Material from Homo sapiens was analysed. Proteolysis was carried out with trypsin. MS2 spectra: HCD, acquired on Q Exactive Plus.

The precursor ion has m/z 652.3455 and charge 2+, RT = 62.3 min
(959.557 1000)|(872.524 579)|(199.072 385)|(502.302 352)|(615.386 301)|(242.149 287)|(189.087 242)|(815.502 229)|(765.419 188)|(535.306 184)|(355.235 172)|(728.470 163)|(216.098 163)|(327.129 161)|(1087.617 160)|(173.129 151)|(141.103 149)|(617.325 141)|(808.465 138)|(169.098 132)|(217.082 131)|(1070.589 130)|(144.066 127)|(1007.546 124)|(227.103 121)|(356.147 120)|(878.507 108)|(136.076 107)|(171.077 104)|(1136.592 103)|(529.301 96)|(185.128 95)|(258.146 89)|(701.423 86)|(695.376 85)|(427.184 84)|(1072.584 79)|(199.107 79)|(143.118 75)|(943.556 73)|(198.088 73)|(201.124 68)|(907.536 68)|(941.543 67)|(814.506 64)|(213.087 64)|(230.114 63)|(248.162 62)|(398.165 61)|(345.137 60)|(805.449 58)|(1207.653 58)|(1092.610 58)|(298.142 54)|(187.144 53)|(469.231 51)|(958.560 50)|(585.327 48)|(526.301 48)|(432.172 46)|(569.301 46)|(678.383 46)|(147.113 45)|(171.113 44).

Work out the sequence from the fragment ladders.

Neutral precursor mass: 1302.676 Da, from m/z 652.3455 at charge 2+.

In the y series, reading runs from the C-terminus and begins at water plus a proton (19.018):
y1 185.128: +166.110 = R(+10.01)
y2 242.149: +57.021 = G
y3 355.235: +113.086 = L/I
y4 502.302: +147.067 = F
y5 615.386: +113.084 = L/I
y6 728.470: +113.084 = L/I
y7 815.502: +87.032 = S
y8 872.524: +57.022 = G
y9 959.557: +87.033 = S
y10 1087.617: +128.060 = Q
From the final y ion to the whole peptide (MH+): 216.07 = possibly D + T, or E + S (order not shown)

b fragments, read from the N-terminus, starting with one proton (1.007):
b2 217.082: +216.075 = possibly C + L/I, or D + T, or E + S (order not shown)
b3 345.137: +128.055 = Q
b4 432.172: +87.035 = S

The steps fix (216.075 Da)QSGSLLFLGR[Label:13C(6)15N(4)], where a mass stands for residues that they leave open. I and L are not distinguished.

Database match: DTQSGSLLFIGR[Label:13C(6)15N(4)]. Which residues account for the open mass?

216.075: DT, 216.075 by calculation
Whole peptide: calculated 1302.681 Da, measured 1302.676.

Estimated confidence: 0.99
Ion assignments: y1 at 185.128 | y2 at 242.149 | y3 at 355.235 | y4 at 502.302 | y5 at 615.386 | y6 at 728.470 | y7 at 815.502 | y8 at 872.524 | y9 at 959.557 | y10 at 1087.617 | b2 at 217.082 | b3 at 345.137 | b4 at 432.172 | y9-H2O at 941.543 | y10-NH3 at 1070.589 | y10-H2O++ at 535.306 | b2-H2O at 199.072 | b3-H2O at 327.129 | a2 at 189.087 | internal-IG-CO at 143.118 | internal-IG at 171.113 | internal-SL-CO at 173.129 | internal-QS-H2O at 198.088 | internal-SL at 201.124 | internal-QS at 216.098 | internal-TQ at 230.114 | internal-GSL at 258.146